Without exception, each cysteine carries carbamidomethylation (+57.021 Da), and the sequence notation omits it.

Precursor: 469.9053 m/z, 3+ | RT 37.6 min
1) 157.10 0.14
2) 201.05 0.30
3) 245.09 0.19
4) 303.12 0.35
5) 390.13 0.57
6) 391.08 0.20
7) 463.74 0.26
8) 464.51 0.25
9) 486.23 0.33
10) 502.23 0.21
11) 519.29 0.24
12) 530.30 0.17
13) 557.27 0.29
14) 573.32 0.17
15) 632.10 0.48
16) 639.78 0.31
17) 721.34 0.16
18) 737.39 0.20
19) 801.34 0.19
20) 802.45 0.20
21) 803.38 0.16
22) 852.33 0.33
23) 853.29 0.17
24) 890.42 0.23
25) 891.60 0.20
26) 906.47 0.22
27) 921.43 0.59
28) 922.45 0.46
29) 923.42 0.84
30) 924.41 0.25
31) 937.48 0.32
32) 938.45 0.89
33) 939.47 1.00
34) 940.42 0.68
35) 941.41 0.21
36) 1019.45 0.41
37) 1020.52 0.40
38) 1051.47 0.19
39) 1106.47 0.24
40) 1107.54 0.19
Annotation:
y4: 502.23
y5 +A: 573.32
y7 +WF: 906.47
z2 +NK: 245.09
z4 +QI: 486.23
z5 +A: 557.27
z7 +WF: 890.42
z8 +E: 1019.45
z9 +S: 1106.47
z10++ +R: 632.10
c2 +ER: 303.12
c3 +S: 390.13
c4 +E: 519.29
c6 +WF: 852.33
c7 +A: 923.42
c8 +Q: 1051.47
c10++ or y10++: 639.78
ID: ERSEWFAQINK (prob. 0.99)
Mods: none | Chemical formula: C63H94N18O19 | Monoisotopic mass: 1406.6943 Da | Precursor error: -0.1 ppm | Backbone bonds with an ion: 8 of 10 | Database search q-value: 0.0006 | Source protein: Acetolactate synthase catalytic subunit, mitochondrial (ILV2, P07342) | Location: 443-453 | Species: Saccharomyces cerevisiae

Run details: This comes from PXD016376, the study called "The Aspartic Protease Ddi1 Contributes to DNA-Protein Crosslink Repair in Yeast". The sample comes from Saccharomyces cerevisiae. Sample conditions: material: chromatin fraction. The protein sample was treated with trypsin for digestion. Data were collected with EThcD fragmentation on Orbitrap Fusion. Fragment tolerance: 0.5 m/z.